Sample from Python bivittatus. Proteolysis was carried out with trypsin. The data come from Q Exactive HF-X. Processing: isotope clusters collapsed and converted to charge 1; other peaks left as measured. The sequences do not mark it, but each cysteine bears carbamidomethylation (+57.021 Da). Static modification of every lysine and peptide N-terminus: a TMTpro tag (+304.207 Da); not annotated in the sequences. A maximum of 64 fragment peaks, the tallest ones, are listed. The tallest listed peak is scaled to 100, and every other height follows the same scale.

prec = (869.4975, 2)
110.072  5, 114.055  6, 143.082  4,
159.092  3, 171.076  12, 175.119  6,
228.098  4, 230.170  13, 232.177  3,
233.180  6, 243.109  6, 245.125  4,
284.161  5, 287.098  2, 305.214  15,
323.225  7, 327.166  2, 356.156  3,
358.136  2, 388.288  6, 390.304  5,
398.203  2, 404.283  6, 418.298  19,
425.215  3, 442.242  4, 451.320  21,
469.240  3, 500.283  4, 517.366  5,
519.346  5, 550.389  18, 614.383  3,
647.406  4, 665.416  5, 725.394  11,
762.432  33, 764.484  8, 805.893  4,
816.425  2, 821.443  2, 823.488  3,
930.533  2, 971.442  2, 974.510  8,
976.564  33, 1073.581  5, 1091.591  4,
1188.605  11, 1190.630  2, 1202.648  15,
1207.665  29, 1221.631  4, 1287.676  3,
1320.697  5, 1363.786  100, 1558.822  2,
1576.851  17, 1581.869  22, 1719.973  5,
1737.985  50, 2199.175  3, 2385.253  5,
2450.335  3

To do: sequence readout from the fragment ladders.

The precursor at m/z 869.4975, charge 2+, has a neutral mass of 1736.980 Da.

We read the y series from the C-terminus, starting from water plus a proton (19.018):
y1 451.320: +432.302 = K(+304.21)
y2 550.389: +99.069 = V
y3 665.416: +115.027 = D
y4 764.484: +99.068 = V
y6 976.564: +212.080 = possibly D + P (order not shown)
y7 1091.591: +115.027 = D
y9 1320.697: +229.106 = possibly Q + T (order not shown)
MH+ - last y ion: 417.29 = L/I with the terminal +304.21

b ladder from the N-terminus, baseline proton = 1.007:
b1 418.298: +417.291 = L/I with the terminal +304.21
b2 519.346: +101.048 = T
b3 647.406: +128.060 = Q
b4 762.432: +115.026 = D
b6 974.510: +212.078 = possibly D + P (order not shown)
b7 1073.581: +99.071 = V
b8 1188.605: +115.024 = D
b9 1287.676: +99.071 = V
Going from the last b ion to the whole peptide (MH+ minus water): 432.30 = K(+304.21)

Sequence with mass gaps: LTQD{212.078}VDVK. Each L may be isoleucine.

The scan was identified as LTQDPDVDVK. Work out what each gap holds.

212.078: PD, 212.080 by calculation
Its calculated mass is 1736.981 Da, and the precursor gives 1736.980.

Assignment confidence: secure
Peaks accounted for: intact tag = 305.214, a1 = 390.304, b1 = 418.298, y1 = 451.320, b2 = 519.346, y2 = 550.389, b3 = 647.406, y3 = 665.416, b4 = 762.432, y4 = 764.484, b6 = 974.510, y6 = 976.564, b7 = 1073.581, y7 = 1091.591, b8 = 1188.605, b9 = 1287.676, y9 = 1320.697, prec = 1737.985